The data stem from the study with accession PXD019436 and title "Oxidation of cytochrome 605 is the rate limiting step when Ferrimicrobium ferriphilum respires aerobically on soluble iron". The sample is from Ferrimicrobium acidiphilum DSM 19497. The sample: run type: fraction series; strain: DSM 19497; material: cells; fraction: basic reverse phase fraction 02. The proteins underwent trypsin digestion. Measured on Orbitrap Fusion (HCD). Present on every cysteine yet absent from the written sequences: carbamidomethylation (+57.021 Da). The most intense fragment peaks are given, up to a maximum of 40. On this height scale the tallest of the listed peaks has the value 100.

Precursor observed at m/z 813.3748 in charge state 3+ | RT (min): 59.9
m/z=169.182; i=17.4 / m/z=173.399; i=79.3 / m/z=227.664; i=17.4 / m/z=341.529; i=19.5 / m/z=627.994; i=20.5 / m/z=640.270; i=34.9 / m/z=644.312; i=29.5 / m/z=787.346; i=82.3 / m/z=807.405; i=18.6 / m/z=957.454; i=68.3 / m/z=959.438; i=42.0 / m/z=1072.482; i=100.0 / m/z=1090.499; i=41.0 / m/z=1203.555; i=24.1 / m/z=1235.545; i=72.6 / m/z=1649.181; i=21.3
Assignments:
640.270,y5
644.312,b6
787.346,y6
957.454,y8
959.438,b9
1072.482,y9
1090.499,b10
1203.555,b11
1235.545,y10
Possible peptides: {"MGDVQLIDSMLYDGLFCAFDK": "90%"}
Modifications: only the fixed ones; Calculated mass: 2437.1004 Da; Error: +0.9 ppm; Organism: Ferrimicrobium acidiphilum; Precursor neutral mass: 2437.103 Da